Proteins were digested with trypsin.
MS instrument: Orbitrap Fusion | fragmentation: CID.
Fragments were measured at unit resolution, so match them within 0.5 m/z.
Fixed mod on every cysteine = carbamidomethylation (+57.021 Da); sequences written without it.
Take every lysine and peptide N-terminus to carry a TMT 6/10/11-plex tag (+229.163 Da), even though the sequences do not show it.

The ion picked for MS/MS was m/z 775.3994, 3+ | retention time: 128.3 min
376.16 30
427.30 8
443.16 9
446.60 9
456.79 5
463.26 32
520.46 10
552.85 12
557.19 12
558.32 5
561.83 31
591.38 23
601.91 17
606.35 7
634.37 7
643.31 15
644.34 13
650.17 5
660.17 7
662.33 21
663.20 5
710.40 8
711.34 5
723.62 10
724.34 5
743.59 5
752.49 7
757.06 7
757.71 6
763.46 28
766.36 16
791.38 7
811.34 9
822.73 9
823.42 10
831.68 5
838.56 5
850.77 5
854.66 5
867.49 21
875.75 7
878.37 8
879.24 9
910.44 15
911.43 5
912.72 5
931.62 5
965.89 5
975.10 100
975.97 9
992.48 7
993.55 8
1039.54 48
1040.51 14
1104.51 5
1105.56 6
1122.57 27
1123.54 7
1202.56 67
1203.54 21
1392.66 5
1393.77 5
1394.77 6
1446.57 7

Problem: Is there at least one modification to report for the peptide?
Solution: No modifications to list.

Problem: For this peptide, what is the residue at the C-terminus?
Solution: That is lysine (K).

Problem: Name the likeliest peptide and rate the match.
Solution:
1. SYMVTVEYPFSEAQSK	near certain

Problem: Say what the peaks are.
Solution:
y1 376.16
y2 463.26
b7(2+) 520.46
y8-18(2+) 552.85
y8(2+) 561.83
y3 591.38
b8(2+) 601.91
y9-18(2+) 634.37
y9(2+) 643.31
y4 662.33
y4+i 663.20
b4 710.40
y5 791.38
b5 811.34
b13(2+) 867.49
y6 878.37
b6 910.44
b6+i 911.43
b14(2+) 931.62
b15-18(2+) 965.89
b15(2+) 975.10
b7 1039.54
b7+i 1040.51
y8-18 1104.51
y8-17 1105.56
y8 1122.57
y8+i 1123.54
b8 1202.56
b8+i 1203.54
b10 1446.57

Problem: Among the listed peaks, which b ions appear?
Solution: b4, b5, b6, b7, b8, b10, b13, b14 and b15.